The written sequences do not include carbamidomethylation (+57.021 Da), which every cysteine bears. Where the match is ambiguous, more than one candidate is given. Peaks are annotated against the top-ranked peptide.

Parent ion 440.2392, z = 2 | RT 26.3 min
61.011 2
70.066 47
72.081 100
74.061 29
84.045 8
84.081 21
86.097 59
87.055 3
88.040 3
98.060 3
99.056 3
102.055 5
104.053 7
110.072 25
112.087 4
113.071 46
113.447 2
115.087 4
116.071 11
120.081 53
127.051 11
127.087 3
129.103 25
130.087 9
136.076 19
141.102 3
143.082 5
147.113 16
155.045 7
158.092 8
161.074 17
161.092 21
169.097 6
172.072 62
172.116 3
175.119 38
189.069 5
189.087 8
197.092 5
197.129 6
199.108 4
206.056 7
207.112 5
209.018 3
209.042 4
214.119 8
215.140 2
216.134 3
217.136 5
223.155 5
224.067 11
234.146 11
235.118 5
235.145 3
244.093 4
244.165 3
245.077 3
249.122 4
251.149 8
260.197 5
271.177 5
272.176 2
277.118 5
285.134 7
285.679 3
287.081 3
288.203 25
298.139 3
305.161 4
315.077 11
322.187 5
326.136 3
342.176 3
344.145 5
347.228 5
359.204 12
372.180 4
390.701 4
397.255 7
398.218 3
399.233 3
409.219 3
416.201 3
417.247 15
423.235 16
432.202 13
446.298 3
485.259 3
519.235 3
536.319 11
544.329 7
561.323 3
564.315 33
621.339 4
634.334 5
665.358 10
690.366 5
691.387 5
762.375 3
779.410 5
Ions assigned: [(74.061, "a1"), (84.081, "K-17 immonium"), (86.097, "L/I immonium"), (110.072, "H immonium"), (120.081, "F immonium"), (129.103, "y1-18"), (130.087, "y1-17"), (147.113, "y1"), (161.092, "a2"), (189.087, "b2"), (260.197, "y2"), (397.255, "y3"), (398.218, "internal-FHI"), (432.202, "internal-FFH"), (519.235, "internal-SFFH"), (544.329, "y4"), (691.387, "y5")]
Sequence: TSFFHIK (0.85)
PTMs: none; Monoisotopic mass: 878.4650 Da; Neutral mass: 878.464 Da; Order not fixed by the main ion series: T1-S2
Probable co-eluting peptide: VNELTFR, charge 2, m/z 439.74; its peaks: y1 175.119, b2 214.119, y2 322.187, y3 423.235, y4 536.319, y5 665.358, y6 779.410

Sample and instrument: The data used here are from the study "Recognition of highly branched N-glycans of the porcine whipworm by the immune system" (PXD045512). The biological source of the sample is Trichuris suis. For digestion, trypsin was used. Data acquired on Q Exactive.